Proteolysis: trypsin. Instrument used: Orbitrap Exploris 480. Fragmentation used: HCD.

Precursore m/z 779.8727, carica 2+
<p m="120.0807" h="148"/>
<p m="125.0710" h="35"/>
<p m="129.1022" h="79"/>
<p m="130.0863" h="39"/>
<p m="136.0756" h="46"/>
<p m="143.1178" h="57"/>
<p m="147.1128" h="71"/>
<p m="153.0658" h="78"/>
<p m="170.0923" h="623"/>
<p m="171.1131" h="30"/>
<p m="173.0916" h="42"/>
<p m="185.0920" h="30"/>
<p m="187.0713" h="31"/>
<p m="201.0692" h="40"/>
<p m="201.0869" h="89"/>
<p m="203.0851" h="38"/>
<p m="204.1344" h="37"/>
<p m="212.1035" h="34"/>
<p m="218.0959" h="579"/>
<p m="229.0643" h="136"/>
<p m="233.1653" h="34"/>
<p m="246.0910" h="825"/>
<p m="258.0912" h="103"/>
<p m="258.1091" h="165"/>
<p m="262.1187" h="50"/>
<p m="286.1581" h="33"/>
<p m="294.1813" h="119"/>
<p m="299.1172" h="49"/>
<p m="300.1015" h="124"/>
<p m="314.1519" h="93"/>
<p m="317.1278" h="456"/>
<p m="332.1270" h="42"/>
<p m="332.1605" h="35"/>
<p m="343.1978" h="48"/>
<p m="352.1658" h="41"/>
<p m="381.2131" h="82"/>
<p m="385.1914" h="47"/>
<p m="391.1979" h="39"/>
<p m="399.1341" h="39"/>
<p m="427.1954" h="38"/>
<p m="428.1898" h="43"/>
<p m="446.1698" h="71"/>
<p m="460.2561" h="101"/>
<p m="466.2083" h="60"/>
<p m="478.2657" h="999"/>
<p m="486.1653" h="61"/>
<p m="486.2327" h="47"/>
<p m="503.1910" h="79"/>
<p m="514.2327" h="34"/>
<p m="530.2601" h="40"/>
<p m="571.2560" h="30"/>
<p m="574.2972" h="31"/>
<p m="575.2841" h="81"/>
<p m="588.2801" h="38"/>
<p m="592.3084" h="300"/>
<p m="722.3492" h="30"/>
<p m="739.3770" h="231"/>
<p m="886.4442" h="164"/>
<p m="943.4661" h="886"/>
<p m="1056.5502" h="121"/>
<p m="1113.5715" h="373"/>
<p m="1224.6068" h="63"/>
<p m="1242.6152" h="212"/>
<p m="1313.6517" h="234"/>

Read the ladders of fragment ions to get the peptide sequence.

Taking the precursor at m/z 779.8727 with its charge of 2+, we get a neutral mass of 1557.731 Da.

From a start of water plus a proton (19.018), the y ions read from the C-terminal end:
y1 147.1128: +128.0950 = K
y2 294.1813: +147.0685 = F
y3 381.2131: +87.0318 = S
y4 478.2657: +97.0526 = P
y5 592.3084: +114.0427 = N
y6 739.3770: +147.0686 = F
y7 886.4442: +147.0672 = F
y8 943.4661: +57.0219 = G
y9 1056.5502: +113.0841 = L/I
y10 1113.5715: +57.0213 = G
y11 1242.6152: +129.0437 = E
y12 1313.6517: +71.0365 = A
From the final y ion to the whole peptide (MH+): 245.09 = a gap that could be M + N

Stepping through the b ions from the N-terminus, beginning from a proton (1.007):
b2 246.0910: +245.0837 = a gap that could be M + N
b3 317.1278: +71.0368 = A
b4 446.1698: +129.0420 = E
b5 503.1910: +57.0212 = G

From these steps alone: (245.0837 Da)AEGLGFFNPSFK. Each L may be isoleucine.

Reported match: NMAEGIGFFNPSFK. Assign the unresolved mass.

NM accounts for the 245.0837 gap (calc. 245.083).
Total: 1557.729 Da calculated, 1557.731 Da from the precursor.

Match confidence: 0.99
Ions assigned: imm F (120.08); y1-H2O (129.10); y1-NH3 (130.09); GI-CO internal (143.12); y1 (147.11); GI internal (171.11); AE-CO internal (173.09); PS internal (185.09); EG internal (187.07); AE internal (201.09); MA internal (203.09); NP internal (212.10); a2 (218.10); b2-NH3 (229.06); b2 (246.09); AEG internal (258.11); FN internal (262.12); y2 (294.18); b3-H2O (299.12); b3-NH3 (300.10); PSF-H2O internal (314.15); b3 (317.13); MAE internal (332.13); PSF internal (332.16); GFF internal (352.17); y3 (381.21); b4 (446.17); y4-H2O (460.26); GFFN internal (466.21); y4 (478.27); b5-NH3 (486.17); b5 (503.19); y5-H2O (574.30); y5-NH3 (575.28); y5 (592.31); y6-NH3 (722.35); y6 (739.38); y7 (886.44); y8 (943.47); y9 (1056.55); y10 (1113.57); y11-H2O (1224.61); y11 (1242.62); y12 (1313.65)